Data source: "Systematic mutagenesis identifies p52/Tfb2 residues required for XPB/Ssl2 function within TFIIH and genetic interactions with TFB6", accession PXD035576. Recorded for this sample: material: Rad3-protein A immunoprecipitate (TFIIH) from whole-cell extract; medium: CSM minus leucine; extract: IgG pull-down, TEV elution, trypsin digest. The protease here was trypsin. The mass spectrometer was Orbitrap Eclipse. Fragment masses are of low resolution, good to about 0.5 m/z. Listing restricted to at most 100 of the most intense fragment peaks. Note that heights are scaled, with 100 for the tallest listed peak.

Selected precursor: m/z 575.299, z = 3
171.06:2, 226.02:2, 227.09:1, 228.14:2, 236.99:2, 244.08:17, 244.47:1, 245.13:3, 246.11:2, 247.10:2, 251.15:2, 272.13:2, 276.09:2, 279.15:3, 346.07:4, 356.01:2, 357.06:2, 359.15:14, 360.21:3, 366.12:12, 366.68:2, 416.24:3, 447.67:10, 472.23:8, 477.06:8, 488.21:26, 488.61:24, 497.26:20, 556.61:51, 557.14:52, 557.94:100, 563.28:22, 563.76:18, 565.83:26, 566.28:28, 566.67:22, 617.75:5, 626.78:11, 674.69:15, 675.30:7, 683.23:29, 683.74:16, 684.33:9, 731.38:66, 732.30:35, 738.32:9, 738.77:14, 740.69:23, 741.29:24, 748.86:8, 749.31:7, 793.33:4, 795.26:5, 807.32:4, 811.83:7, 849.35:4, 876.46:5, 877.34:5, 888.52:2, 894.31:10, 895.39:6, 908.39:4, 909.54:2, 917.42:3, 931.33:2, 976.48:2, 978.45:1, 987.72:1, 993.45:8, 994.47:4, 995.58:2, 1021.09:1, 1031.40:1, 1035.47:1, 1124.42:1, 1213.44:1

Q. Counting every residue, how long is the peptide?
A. Peptide length = 14 residues.

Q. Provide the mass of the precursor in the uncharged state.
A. By the relation M = (m/z − 1.00728) × 3, M is 1722.875 Da.

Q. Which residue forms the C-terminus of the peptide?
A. Lysine, symbol K.

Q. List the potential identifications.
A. RFFLENSVMQIDPK, confident

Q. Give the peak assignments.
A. 731.38 y6+, 732.30 y6+ isotope, 683.23 b11++, 488.21 b8-H2O++, 741.29 b12++, 497.26 b8++, 244.08 y2+, 674.69 b11-H2O++ or b11-NH3++, 359.15 y3+, 366.12 y6++, 626.78 b10++, 894.31 b7+, 447.67 b7++, 993.45 b8+, 472.23 y4+, 675.30 b5-H2O+, 895.39 b7+ isotope, 876.46 b7-H2O+, 617.75 b10-H2O++, 994.47 b8+ isotope, 807.32 b6+, 917.42 y8+, 360.21 y3+ isotope, 976.48 b8-NH3+, 276.09 a2+, 1124.42 b9+, 1031.40 y9+

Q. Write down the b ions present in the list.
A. b6, b7, b8, b9, b10, b11 and b12.

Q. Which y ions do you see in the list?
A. y2, y3, y4, y6, y8 and y9.

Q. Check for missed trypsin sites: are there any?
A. Cleavage was missed after R1, for a total of 1.

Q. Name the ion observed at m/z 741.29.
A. Ion b12++ is the peak at m/z 741.29: the first 12 residues (RFFLENSVMQID), charge 2+.